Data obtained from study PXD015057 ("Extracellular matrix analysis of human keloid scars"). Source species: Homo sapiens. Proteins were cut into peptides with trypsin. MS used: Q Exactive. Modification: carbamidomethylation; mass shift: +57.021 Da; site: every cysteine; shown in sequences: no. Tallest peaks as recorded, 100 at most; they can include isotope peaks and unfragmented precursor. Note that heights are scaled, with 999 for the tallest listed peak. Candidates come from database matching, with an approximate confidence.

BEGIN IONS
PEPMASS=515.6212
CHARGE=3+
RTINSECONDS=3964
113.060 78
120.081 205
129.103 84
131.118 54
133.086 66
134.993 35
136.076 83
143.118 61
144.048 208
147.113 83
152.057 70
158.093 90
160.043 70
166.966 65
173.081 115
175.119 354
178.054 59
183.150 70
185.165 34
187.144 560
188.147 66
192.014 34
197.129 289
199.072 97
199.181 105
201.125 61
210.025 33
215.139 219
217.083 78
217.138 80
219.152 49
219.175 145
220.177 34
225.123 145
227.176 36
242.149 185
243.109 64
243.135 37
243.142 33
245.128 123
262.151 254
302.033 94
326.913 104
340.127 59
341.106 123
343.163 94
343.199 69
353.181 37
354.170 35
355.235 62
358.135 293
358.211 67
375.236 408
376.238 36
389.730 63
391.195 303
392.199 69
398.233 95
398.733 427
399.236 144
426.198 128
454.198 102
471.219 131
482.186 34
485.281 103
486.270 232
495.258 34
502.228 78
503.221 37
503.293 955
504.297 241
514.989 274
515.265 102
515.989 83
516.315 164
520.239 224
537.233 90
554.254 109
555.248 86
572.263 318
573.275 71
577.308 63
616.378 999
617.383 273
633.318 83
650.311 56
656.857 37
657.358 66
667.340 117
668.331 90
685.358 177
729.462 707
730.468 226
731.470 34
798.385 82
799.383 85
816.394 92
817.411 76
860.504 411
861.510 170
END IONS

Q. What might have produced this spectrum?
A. TIQNDIMLLQLSR 0.99

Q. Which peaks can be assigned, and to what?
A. 158.093 is y1-NH3+; 175.119 is y1+; 187.144 is a2+; 188.147 is a2+ 13C; 197.129 is b2-H2O+; 199.181 is internal LL-CO; 201.125 is internal LS; 215.139 is b2+; 227.176 is internal LL; 242.149 is internal IQ; 243.109 is internal QN; 245.128 is y2-NH3+; 262.151 is y2+; 343.163 is internal NDI; 343.199 is b3+; 355.235 is internal LLQ; 358.135 is internal QND; 358.211 is y3-NH3+; 375.236 is y3+; 376.238 is y3+ 13C; 471.219 is internal IQND; 485.281 is y4-H2O+; 486.270 is y4-NH3+; 503.293 is y4+; 504.297 is y4+ 13C; 554.254 is b5-H2O+; 572.263 is b5+; 616.378 is y5+; 617.383 is y5+ 13C; 656.857 is y11-H2O++; 657.358 is a6+; 667.340 is b6-H2O+; 668.331 is b6-NH3+; 685.358 is b6+; 729.462 is y6+; 730.468 is y6+ 13C; 731.470 is y6+ 13C2; 798.385 is b7-H2O+; 799.383 is b7-H2O+ 13C; 816.394 is b7+; 860.504 is y7+; 861.510 is y7+ 13C

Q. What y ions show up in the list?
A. y1, y2, y3, y4, y5, y6 and y7.

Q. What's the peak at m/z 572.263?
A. The m/z 572.263 peak is b5+, meaning the first 5 residues (TIQND), charge 1+.